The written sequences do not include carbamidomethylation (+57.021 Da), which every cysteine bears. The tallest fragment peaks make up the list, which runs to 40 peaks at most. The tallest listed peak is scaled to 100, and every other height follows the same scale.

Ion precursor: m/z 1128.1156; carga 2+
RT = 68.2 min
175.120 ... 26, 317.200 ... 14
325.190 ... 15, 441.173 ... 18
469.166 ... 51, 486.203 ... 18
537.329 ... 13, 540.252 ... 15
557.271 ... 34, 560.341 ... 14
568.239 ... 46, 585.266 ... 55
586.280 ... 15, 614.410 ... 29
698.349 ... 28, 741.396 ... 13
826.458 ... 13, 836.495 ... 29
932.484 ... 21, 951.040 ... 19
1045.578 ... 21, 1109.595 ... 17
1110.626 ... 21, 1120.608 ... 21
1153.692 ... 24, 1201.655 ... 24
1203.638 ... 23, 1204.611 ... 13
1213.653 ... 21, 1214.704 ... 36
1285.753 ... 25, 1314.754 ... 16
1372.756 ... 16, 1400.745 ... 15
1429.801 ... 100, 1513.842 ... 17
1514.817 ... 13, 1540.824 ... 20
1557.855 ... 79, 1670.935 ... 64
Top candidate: unassigned
Precursor neutral mass: 2254.217 Da

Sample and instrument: The sample analysed here came from Homo sapiens. Conditions of this sample: material: kidney biopsy, formalin-fixed paraffin-embedded; clinical group: focal segmental glomerulosclerosis (children). The enzyme used for digestion was trypsin. The spectra come from Q Exactive HF, and fragmentation was by HCD.